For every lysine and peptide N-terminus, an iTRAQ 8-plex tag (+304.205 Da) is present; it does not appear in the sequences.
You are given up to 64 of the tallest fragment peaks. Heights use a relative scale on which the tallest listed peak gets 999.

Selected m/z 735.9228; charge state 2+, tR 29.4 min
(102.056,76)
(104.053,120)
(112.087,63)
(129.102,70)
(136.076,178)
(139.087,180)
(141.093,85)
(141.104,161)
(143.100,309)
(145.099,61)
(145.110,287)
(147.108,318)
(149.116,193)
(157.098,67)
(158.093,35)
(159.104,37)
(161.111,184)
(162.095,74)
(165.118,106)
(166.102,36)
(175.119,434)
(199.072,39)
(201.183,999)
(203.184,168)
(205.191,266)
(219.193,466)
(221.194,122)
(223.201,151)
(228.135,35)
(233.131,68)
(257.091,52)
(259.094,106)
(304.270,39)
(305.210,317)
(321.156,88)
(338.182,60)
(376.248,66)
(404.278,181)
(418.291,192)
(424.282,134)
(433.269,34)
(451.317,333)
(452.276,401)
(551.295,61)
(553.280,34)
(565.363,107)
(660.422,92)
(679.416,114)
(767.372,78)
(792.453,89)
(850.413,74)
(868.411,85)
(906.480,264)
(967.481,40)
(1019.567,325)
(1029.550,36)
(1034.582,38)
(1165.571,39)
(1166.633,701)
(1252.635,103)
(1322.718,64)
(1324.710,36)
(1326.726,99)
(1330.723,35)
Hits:
1. FINLQNVYR | 99%
Precursor mass error: +0.9 ppm
Backbone bonds with an ion: 7 of 8
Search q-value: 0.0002
Residues whose order the peaks leave open: L4-Q5
Peak assignments:
(102.056,76) <?>
(104.053,120) <?>
(112.087,63) <imm. R-NH3>
(129.102,70) <?>
(136.076,178) <imm. Y>
(139.087,180) <?>
(141.093,85) <?>
(141.104,161) <?>
(143.100,309) <?>
(145.099,61) <?>
(145.110,287) <?>
(147.108,318) <?>
(149.116,193) <?>
(157.098,67) <?>
(158.093,35) <y1-NH3>
(159.104,37) <?>
(161.111,184) <?>
(162.095,74) <?>
(165.118,106) <?>
(166.102,36) <?>
(175.119,434) <y1>
(199.072,39) <?>
(201.183,999) <?>
(203.184,168) <?>
(205.191,266) <?>
(219.193,466) <?>
(221.194,122) <?>
(223.201,151) <?>
(228.135,35) <?>
(233.131,68) <?>
(257.091,52) <?>
(259.094,106) <?>
(304.270,39) <?>
(305.210,317) <?>
(321.156,88) <y2-NH3>
(338.182,60) <y2>
(376.248,66) <?>
(404.278,181) <?>
(418.291,192) <?>
(424.282,134) <a1>
(433.269,34) <?>
(451.317,333) <?>
(452.276,401) <b1>
(551.295,61) <y4>
(553.280,34) <?>
(565.363,107) <b2>
(660.422,92) <?>
(679.416,114) <b3>
(767.372,78) <?>
(792.453,89) <?>
(850.413,74) <?>
(868.411,85) <?>
(906.480,264) <y7>
(967.481,40) <?>
(1019.567,325) <y8>
(1029.550,36) <?>
(1034.582,38) <b6>
(1165.571,39) <?>
(1166.633,701) <?>
(1252.635,103) <?>
(1322.718,64) <?>
(1324.710,36) <?>
(1326.726,99) <?>
(1330.723,35) <?>

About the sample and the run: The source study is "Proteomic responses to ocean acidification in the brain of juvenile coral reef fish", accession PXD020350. In terms of species, the sample is from Acanthochromis polyacanthus. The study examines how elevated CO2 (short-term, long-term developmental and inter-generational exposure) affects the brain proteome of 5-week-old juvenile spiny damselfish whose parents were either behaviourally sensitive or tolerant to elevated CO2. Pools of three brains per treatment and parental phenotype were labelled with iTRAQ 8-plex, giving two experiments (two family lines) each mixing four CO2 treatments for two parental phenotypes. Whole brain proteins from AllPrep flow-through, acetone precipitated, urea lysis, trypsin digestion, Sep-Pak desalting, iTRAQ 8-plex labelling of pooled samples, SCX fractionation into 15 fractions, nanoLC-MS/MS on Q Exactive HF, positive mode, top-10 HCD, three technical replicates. Conditions of this sample: material: whole brain; time: juvenile, 5 weeks old; extract: protein, tryptic peptides, SCX fractionated; mixed channels: control and elevated CO2 (short-term, long-term, inter-generational) for sensitive and tolerant parental phenotypes. The proteins were cleaved with trypsin. Which instrument? Q Exactive HF.